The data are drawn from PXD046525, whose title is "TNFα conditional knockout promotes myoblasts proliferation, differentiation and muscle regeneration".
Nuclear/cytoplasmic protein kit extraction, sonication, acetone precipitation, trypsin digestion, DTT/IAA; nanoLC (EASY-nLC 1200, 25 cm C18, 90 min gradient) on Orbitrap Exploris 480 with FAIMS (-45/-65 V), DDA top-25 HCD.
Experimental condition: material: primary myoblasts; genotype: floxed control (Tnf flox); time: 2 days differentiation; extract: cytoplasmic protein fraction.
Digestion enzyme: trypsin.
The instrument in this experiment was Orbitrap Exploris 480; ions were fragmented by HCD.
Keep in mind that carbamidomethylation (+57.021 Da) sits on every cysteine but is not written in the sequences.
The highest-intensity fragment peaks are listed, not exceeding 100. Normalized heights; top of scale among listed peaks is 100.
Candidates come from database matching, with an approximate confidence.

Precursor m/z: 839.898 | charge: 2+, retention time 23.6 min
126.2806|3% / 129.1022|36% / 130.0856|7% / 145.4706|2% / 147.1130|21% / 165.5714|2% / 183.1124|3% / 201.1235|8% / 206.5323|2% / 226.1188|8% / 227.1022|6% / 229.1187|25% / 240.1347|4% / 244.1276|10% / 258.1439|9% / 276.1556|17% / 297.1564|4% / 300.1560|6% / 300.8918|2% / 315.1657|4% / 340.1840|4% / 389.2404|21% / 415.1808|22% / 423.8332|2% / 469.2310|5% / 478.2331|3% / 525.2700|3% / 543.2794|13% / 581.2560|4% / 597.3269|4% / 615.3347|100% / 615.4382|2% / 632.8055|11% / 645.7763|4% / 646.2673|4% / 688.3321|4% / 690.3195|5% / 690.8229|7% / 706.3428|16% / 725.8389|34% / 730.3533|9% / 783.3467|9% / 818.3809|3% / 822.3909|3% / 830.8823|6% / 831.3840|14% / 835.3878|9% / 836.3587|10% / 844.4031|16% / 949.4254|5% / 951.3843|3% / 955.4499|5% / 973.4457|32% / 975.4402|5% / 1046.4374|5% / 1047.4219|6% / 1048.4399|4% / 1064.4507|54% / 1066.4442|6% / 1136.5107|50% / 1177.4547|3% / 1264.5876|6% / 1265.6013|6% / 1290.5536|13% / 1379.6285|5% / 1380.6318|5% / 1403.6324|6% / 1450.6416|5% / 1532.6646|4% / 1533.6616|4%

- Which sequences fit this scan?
  LDADKYENDPELEK
Estimated probability: 0.99
Could also be: none close

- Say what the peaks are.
  129.1022 y1-H2O+
130.0856 y1-NH3+
147.1130 y1+
201.1235 a2+
227.1022 int(PE)
229.1187 b2+
244.1276 int(DK)
258.1439 y2-H2O+
276.1556 y2+
300.1560 b3+
315.1657 int(ADK)
340.1840 int(PEL)
389.2404 y3+
415.1808 b4+
469.2310 int(PELE)
478.2331 int(ADKY)
525.2700 b5-H2O+
543.2794 b5+
581.2560 b10++
597.3269 y5-H2O+
615.3347 y5+
632.8055 y10++
645.7763 b11++
688.3321 b6-H2O+
690.3195 y11++
690.8229 y11++ isotope
706.3428 b6+
725.8389 y12++
730.3533 y6+
783.3467 y13++
830.8823 precursor-H2O++
831.3840 precursor-NH3++
835.3878 b7+
844.4031 y7+
949.4254 b8+
955.4499 y8-H2O+
973.4457 y8+
1046.4374 b9-H2O+
1047.4219 b9-NH3+
1064.4507 b9+
1136.5107 y9+
1264.5876 y10+
1265.6013 y10+ isotope
1290.5536 b11+
1379.6285 y11+
1380.6318 y11+ isotope
1403.6324 b12+
1532.6646 b13+
1533.6616 b13+ isotope

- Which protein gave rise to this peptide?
  Acireductone dioxygenase (Adi1, Q99JT9), residues 41 to 54.

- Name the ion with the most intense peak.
  The m/z 615.3347 peak is y5+, meaning the last 5 residues (PELEK), charge 1+.

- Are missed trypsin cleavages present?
  1, C-terminal to K5.

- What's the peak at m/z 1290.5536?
  The peak at m/z 1290.5536 comes from b11+, that is, the first 11 residues (LDADKYENDPE), charge 1+.